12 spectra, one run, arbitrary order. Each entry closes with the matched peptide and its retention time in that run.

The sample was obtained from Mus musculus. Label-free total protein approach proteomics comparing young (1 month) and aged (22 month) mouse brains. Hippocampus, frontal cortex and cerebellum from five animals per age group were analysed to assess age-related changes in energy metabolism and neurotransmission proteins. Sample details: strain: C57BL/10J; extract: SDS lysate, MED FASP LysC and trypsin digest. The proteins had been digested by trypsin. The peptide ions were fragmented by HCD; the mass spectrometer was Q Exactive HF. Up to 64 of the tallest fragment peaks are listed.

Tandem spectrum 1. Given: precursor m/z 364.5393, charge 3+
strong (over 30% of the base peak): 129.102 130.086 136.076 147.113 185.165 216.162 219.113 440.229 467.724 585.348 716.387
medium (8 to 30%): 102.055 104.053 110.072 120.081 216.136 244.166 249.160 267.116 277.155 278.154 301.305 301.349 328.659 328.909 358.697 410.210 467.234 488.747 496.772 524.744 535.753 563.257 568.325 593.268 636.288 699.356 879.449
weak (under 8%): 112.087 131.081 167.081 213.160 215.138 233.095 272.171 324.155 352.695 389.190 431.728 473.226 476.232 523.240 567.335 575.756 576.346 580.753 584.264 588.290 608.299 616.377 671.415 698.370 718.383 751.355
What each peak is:
136.076	immonium Y
440.229	y7(2+)
185.165	a2
716.387	y6
585.348	y5
147.113	y1
129.102	y1-H2O
130.086	y1-NH3
249.160	IY-CO internal
496.772	y8(2+)
104.053	immonium M
879.449	y7
358.697	y6(2+)
568.325	y5-NH3
699.356	y6-NH3
244.166	y2
277.155	IY internal
112.087	immonium R-NH3
213.160	b2
473.226	MARN internal
First choice: VIYMARNPK
Conf.: 0.99
tR = 27.7 min

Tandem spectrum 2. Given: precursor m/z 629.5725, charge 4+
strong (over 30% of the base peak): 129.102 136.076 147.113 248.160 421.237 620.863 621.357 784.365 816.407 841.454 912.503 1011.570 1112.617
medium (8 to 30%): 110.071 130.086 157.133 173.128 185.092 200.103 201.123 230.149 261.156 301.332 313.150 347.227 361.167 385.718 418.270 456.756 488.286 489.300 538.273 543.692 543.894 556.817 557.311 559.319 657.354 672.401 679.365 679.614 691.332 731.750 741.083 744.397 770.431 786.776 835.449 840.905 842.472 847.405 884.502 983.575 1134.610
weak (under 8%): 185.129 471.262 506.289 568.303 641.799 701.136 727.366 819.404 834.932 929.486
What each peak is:
147.113	y1
136.076	immonium Y
784.365	b17(2+)
129.102	y1-H2O
559.319	y5
130.086	y1-NH3
110.071	immonium H
840.905	b18(2+)
261.156	y2
672.401	y6
847.405	b9
488.286	y4
201.123	b2
173.128	a2
1134.610	y10
691.332	b15(2+)
744.397	b8
834.932	y16(2+)
641.799	b14(2+)
727.366	b8-NH3
First choice: VTARTGASCPSGGHVADIYLANINK
Conf.: 0.99
tR = 62.3 min

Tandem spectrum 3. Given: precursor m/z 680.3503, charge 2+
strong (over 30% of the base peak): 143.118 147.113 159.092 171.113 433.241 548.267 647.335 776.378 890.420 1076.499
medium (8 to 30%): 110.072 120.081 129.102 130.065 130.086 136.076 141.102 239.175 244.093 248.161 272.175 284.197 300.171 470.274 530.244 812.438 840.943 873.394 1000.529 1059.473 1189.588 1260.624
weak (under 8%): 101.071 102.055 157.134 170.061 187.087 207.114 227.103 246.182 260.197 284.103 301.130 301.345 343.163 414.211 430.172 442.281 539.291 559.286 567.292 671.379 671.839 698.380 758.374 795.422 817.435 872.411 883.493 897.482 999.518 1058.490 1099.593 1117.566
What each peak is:
890.420	y8
171.113	b2
1076.499	y9
159.092	immonium W
433.241	y4
143.118	a2
647.335	y6
548.267	y5
147.113	y1
776.378	y7
284.197	b3
129.102	y1-H2O
300.171	LW internal
272.175	LW-CO internal
130.086	y1-NH3
248.161	y2
1189.588	y10
873.394	y8-NH3
530.244	y9-NH3(2+)
244.093	NE internal
470.274	b4
1260.624	y11
1059.473	y9-NH3
301.130	WN internal
343.163	NEV internal
102.055	immonium E
758.374	y7-H2O
1058.490	y9-H2O
430.172	WNE internal
442.281	a4
671.839	prec-NH3(2+)
414.211	LWN internal
101.071	immonium Q
872.411	y8-H2O
567.292	b5-NH3
First choice: VALWNEVDGQTK
Conf.: 0.99
tR = 67.0 min

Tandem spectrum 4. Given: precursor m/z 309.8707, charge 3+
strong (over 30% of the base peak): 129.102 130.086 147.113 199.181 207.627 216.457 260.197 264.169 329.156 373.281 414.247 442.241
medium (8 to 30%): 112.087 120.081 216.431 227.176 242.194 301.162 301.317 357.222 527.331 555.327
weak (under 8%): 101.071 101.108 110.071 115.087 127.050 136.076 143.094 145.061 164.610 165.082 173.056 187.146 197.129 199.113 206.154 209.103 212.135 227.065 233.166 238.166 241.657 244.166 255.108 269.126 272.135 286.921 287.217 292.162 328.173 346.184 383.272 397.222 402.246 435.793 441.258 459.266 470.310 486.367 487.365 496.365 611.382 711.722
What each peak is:
147.113	y1
329.156	b3
129.102	y1-H2O
130.086	y1-NH3
442.241	b4
260.197	y2
199.181	II-CO internal
373.281	y3
414.247	a4
555.327	b5
227.176	II internal
527.331	a5
301.162	a3
112.087	immonium R-NH3
165.082	b3(2+)
435.793	y7(2+)
173.056	b2
272.135	DR internal
187.146	y3(2+)
145.061	a2
101.108	immonium K
486.367	y4
First choice: GDRIILLK
Conf.: 0.99
tR = 49.6 min

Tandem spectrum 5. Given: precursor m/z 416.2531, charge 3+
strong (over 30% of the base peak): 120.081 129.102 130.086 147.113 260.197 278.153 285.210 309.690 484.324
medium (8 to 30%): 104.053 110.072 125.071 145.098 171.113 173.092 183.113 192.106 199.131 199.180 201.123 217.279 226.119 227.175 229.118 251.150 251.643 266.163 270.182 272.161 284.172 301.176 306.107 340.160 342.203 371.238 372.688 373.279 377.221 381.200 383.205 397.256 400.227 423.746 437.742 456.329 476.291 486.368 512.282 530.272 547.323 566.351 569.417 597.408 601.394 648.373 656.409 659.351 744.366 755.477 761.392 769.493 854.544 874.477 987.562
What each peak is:
147.113	y1
120.081	immonium F
129.102	y1-H2O
130.086	y1-NH3
260.197	y2
530.272	b4-NH3
601.394	y5
342.203	DLI internal
381.200	b6(2+)
383.205	b3-NH3
874.477	b7
761.392	b6
437.742	b7(2+)
744.366	b6-NH3
372.688	b6-NH3(2+)
373.279	y3
486.368	y4
987.562	b8
400.227	b3
192.106	b3-NH3(2+)
First choice: KRDFVDLIIK
Conf.: 0.90
Probable second peptide in the scan: ITRLITAVVMK, 3+, precursor 415.60. Ions: y2 278.153, b3 371.238, y3 377.221, y4 476.291, b4 484.324, y5 547.323, b5 597.408, y6 648.373, b7 769.493
tR = 66.5 min

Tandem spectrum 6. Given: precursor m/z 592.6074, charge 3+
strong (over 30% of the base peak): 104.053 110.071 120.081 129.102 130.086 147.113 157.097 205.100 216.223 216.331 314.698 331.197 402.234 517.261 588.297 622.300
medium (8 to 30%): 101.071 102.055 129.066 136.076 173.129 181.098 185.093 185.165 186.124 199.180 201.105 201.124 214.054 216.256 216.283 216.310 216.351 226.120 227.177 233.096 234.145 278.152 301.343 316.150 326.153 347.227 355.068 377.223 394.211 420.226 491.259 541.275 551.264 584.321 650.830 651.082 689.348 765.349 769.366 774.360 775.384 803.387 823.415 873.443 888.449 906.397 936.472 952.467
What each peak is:
120.081	immonium F
331.197	y3
147.113	y1
129.102	y1-H2O
104.053	immonium M
588.297	y6
402.234	y4
157.097	y3-H2O(2+)
517.261	y5
622.300	b6
130.086	y1-NH3
234.145	y2
201.105	a2
689.348	y7
769.366	b7
765.349	y15-H2O(2+)
101.071	immonium Q
185.093	PS internal
803.387	y8
906.397	y9
541.275	PPQAF internal
551.264	b5
326.153	b3
394.211	PPQA internal
491.259	PPPQA internal
226.120	PQ internal
774.360	y15(2+)
420.226	PPPQ internal
First choice: MPPPQAFTCNTADAPSK
Conf.: 0.99
tR = 60.8 min

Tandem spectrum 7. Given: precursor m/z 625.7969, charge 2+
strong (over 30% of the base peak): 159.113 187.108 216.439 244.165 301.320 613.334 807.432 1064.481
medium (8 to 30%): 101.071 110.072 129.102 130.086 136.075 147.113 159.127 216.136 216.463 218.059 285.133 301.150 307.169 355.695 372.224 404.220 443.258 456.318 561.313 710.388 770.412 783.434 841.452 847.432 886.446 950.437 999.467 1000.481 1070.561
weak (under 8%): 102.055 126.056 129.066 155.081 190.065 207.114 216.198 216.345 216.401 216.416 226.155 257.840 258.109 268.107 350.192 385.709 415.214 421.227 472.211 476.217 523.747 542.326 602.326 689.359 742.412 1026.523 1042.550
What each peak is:
159.113	a2
244.165	y2
187.108	b2
1064.481	y10
950.437	y9
129.102	y1-H2O
1000.481	y10-CH4SO
847.432	y8
147.113	y1
783.434	y8-CH4SO
301.150	b3
443.258	y4
130.086	y1-NH3
886.446	y9-CH4SO
372.224	y3
101.071	immonium Q
542.326	y5
226.155	y2-H2O
689.359	y6
523.747	y10-H2O(2+)
415.214	y8-H2O(2+)
First choice: SVNCGTM(ox)VAQPK
Conf.: 0.99
Probable second peptide in the scan: TSRAVSPAATQPPPPSGAGK, 3+, precursor 626.33. Ions: b6 602.326, y7 613.334, b8 770.412, y9 807.432, b9 841.452, b11 1070.561
tR = 29.1 min

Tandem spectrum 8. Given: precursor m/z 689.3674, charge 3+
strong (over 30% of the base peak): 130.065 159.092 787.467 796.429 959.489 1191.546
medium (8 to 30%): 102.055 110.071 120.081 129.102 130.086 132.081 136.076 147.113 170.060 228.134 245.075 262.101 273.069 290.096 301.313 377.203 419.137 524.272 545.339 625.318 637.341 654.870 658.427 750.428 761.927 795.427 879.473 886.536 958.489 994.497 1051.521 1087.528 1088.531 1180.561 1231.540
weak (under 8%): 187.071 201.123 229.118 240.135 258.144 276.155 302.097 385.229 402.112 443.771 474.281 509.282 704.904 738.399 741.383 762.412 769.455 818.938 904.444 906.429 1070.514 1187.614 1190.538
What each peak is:
787.467	y6
147.113	y1
1180.561	b10
637.341	b5
102.055	immonium E
129.102	y1-H2O
658.427	y5
886.536	y7
750.428	b6
130.086	y1-NH3
1051.521	b9
994.497	b8
879.473	b7
545.339	y4
443.771	y7(2+)
769.455	y6-H2O
302.097	EDG internal
509.282	b4
1187.614	y10
385.229	y6-H2O(2+)
First choice: (pyro)-QLRQQLEDGEVEIERLK
Conf.: 0.99
Probable second peptide in the scan: WCEYGLTFTEK, 2+, precursor 688.81. Ions: y2 276.155, b2 290.096, y3 377.203, b3 419.137, y4 524.272, y5 625.318, y6 738.399, y7 795.427, y8 958.489, y9 1087.528, y10 1190.538
tR = 81.2 min

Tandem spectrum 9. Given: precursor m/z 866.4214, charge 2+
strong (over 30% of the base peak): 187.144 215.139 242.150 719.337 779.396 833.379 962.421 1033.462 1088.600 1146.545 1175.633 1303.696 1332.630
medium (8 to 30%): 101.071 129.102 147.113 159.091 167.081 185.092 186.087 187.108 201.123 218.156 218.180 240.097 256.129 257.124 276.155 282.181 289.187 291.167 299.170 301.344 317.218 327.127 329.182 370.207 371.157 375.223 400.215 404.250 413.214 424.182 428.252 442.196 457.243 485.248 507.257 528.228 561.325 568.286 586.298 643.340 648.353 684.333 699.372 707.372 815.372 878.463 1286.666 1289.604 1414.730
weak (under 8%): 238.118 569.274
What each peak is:
1033.462	y10
1146.545	y11
719.337	y7
187.144	a2
215.139	b2
1332.630	y12
962.421	y9
833.379	y8
101.071	immonium Q
586.298	b5
400.215	b4
186.087	GQ internal
507.257	y5
291.167	y3
147.113	y1
159.091	immonium W
568.286	b5-H2O
815.372	y8-H2O
129.102	y1-H2O
485.248	LGQW internal
299.170	LGQ internal
327.127	NPD internal
699.372	b6
404.250	y4
569.274	b5-NH3
First choice: TLGQWIAENPDCLGSK
Conf.: 0.99
Probable second peptide in the scan: VSLQQSPLVMSSVVEK, 2+, precursor 865.97. Ions: b2 187.108, y2 276.155, y3 375.223, b4 428.252, y5 561.325, b6 643.340, y6 648.353, y7 779.396, y8 878.463, y10 1088.600, y11 1175.633, y12 1303.696
tR = 85.4 min

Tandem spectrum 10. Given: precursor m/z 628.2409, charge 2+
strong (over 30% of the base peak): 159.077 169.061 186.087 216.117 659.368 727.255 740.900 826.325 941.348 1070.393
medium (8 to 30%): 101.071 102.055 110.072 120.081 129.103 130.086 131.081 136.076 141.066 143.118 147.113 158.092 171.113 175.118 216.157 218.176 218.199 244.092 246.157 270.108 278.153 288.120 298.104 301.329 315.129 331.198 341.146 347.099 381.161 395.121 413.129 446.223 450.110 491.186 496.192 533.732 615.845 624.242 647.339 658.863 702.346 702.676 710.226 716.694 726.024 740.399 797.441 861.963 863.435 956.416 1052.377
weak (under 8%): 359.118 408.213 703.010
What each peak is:
727.255	y6
186.087	b2
941.348	y8
826.325	y7
1070.393	y9
169.061	b2-NH3
413.129	b4-NH3
101.071	immonium Q
147.113	y1
496.192	y4
298.104	b3-NH3
381.161	y3
129.103	y1-H2O
624.242	y5
244.092	NE internal
130.086	y1-NH3
102.055	immonium E
278.153	y2
1052.377	y9-H2O
158.092	a2
450.110	CQDC internal
315.129	b3
710.226	y6-NH3
347.099	CQD internal
359.118	NED internal
First choice: ANEDVCQDCMK
Conf.: 0.99
tR = 36.8 min

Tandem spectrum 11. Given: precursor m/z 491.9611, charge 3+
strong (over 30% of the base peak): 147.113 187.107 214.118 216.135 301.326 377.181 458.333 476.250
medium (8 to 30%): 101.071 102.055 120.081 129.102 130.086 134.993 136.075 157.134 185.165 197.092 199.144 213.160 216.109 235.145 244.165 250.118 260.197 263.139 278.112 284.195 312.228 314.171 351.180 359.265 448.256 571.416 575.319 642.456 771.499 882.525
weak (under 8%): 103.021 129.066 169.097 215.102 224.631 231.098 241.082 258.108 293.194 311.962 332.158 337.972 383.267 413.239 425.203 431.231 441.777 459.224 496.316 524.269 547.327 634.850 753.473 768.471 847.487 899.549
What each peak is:
377.181	b3
214.118	b2
476.250	b4
147.113	y1
458.333	y4
101.071	immonium Q
359.265	y3
771.499	y7
260.197	y2
642.456	y6
129.102	y1-H2O
571.416	y5
102.055	immonium E
136.075	immonium Y
199.144	VV internal
448.256	a4
185.165	IV-CO internal
278.112	NY internal
575.319	b5
235.145	YV-CO internal
312.228	IVV internal
213.160	IV internal
130.086	y1-NH3
284.195	AIV internal
882.525	y8-NH3
250.118	NY-CO internal
197.092	b2-NH3
314.171	EAI internal
263.139	YV internal
459.224	b4-NH3
383.267	AIVV internal
258.108	QE internal
899.549	y8
413.239	EAIV internal
547.327	a5
First choice: VNYVVQEAIVVIK
Conf.: 0.99
tR = 94.6 min

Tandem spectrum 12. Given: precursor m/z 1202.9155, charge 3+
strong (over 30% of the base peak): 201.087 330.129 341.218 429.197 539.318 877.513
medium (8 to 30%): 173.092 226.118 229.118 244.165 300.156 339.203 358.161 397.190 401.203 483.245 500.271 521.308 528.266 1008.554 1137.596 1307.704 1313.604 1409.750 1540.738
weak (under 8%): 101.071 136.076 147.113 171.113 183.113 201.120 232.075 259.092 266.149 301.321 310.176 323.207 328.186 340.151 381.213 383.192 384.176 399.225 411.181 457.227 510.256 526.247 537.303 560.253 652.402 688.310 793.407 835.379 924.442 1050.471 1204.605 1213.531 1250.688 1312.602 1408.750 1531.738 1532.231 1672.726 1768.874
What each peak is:
429.197	b4
341.218	y3
330.129	b3
877.513	y8
201.087	b2
539.318	y5
528.266	b5
401.203	a4
1008.554	y9
500.271	a5
1137.596	y10
1307.704	y12
358.161	EEV internal
229.118	EV internal
339.203	PQL internal
244.165	y2
226.118	PQ internal
397.190	PPAM internal
300.156	GLE internal
173.092	a2
521.308	y5-H2O
1409.750	y13 iso1
1408.750	y13
652.402	y6
688.310	PPAMYQ internal
266.149	PPA internal
560.253	PPAMY internal
259.092	EE internal
171.113	y3(2+)
1532.231	y27-NH3(2+) iso1
537.303	PQLPT internal
328.186	EVV internal
340.151	EEV-H2O internal
323.207	y3-H2O
924.442	b9
136.076	immonium Y
310.176	EVV-H2O internal
510.256	b5-H2O
1250.688	y11
147.113	y1
793.407	b8
232.075	CQ internal
101.071	immonium Q
1531.738	y27-NH3(2+)
457.227	EEVV internal
First choice: AEEVVPPAMYQFSQYVCQQTGLEMPQLPTPPK
Conf.: 0.99
tR = 105.5 min